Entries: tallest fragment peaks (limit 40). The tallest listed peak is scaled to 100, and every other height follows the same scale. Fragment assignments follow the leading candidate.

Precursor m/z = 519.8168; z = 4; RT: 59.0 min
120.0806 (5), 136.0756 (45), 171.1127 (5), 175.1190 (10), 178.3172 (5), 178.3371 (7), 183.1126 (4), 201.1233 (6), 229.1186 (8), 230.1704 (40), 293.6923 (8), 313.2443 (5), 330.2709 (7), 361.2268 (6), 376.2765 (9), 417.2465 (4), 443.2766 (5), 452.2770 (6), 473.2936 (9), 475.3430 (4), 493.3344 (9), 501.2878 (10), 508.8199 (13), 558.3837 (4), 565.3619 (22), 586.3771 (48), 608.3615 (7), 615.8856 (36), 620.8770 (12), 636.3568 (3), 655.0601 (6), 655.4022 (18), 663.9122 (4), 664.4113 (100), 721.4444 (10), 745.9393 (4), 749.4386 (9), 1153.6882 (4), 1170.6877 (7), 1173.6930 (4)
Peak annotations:
175.12 → y1
417.25 → y3
452.28 → y5++
508.82 → y6++
565.36 → y7++
615.89 → y8++
664.41 → y9++
443.28 → y9+++
745.94 → y10++
655.06 → y12+++
229.12 → b2
586.38 → b3
293.69 → b3++
749.44 → b4
655.40 → y9-H2O++
201.12 → a2
558.38 → a3
721.44 → a4
473.29 → int. DK[+229.1629]
636.36 → int. DK[+229.1629]Y
136.08 → immonium Y
230.17 → whole tag
Matches:
- LDK[+229.1629]YPTLLK[+229.1629]ELER - 99%
Molecular formula: C90[13C]8H164N20[15N]2O26
Protein: Rho guanine nucleotide exchange factor 7 (ARHGEF7, Q14155)
Position in protein: 410-422
Observed mass: 2075.238 Da
Order taken from the database: K9-E10, L11-E12

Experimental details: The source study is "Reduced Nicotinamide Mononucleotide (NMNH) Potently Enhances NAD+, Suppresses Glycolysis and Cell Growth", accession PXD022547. The sample material stems from Homo sapiens. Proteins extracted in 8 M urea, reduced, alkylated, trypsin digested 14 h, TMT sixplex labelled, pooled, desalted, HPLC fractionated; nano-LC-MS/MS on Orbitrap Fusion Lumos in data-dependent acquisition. Sample conditions: material: cultured cells. Digestion: trypsin. Instrument and fragmentation method: Orbitrap Fusion Lumos, HCD.